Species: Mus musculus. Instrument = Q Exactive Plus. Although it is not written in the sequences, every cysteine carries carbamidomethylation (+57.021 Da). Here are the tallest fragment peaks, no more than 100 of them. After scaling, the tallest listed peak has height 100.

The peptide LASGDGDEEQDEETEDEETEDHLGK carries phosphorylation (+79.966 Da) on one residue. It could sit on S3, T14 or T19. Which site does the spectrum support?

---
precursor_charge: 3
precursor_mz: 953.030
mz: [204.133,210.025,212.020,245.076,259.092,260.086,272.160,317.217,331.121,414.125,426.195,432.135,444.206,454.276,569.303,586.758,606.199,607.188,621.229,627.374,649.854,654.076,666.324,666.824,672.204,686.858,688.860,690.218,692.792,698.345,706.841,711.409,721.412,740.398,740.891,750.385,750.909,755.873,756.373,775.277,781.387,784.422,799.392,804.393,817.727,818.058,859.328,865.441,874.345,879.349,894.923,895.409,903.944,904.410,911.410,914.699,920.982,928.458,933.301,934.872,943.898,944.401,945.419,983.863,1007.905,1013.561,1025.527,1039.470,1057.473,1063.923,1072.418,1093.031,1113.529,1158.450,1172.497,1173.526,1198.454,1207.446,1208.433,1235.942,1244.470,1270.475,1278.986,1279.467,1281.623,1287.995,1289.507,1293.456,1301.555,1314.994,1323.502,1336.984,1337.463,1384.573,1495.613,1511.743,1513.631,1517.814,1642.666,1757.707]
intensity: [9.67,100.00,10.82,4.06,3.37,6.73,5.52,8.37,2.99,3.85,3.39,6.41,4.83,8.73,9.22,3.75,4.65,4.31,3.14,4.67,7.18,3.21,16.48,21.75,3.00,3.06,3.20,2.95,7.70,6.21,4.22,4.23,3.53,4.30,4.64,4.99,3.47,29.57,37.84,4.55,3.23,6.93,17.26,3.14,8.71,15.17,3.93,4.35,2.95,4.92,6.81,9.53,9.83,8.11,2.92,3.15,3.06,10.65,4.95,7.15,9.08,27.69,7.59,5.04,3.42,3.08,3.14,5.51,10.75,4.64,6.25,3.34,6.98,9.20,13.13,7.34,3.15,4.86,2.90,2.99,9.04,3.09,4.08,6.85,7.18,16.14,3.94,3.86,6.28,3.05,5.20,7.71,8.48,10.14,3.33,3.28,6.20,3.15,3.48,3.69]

The site is T14: LASGDGDEEQDEET[Phospho]EDEETEDHLGK. Placement on T14 fits y7 at 799.392, y9 at 1057.473 and y10 at 1172.497; placement on T19 does not. Judged by b3 at 272.160, b5 at 444.206 and y20++ at 1207.446, the fit is to T14 and not to S3.

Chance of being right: 99%
Fragment assignments: 204.13 is y2, 317.22 is y3, 454.28 is y4, 569.30 is y5, 698.35 is y6, 799.39 is y7, 1057.47 is y9, 1172.50 is y10, 586.76 is y10++, 1301.56 is y11, 1207.45 is y20++, 1293.46 is y22++, 1336.98 is y23++, 272.16 is b3, 444.21 is b5, 874.35 is b9, 781.39 is y7-H2O, 911.41 is y8-NH3, 1039.47 is y9-H2O, 1384.57 is y12-H3PO4, 692.79 is y12-H3PO4++, 1513.63 is y13-H3PO4, 1642.67 is y14-H3PO4, 1757.71 is y15-H3PO4, 879.35 is y15-H3PO4++, 983.86 is y16-NH3++, 1007.91 is y17-H3PO4++, 1072.42 is y18-H3PO4++, 1158.45 is y20-H3PO4++, 1244.47 is y22-H3PO4++, 1288.00 is y23-H3PO4++, 1323.50 is y24-H3PO4++, 426.20 is b5-H2O, 260.09 is int(SGD), 331.12 is int(ASGD)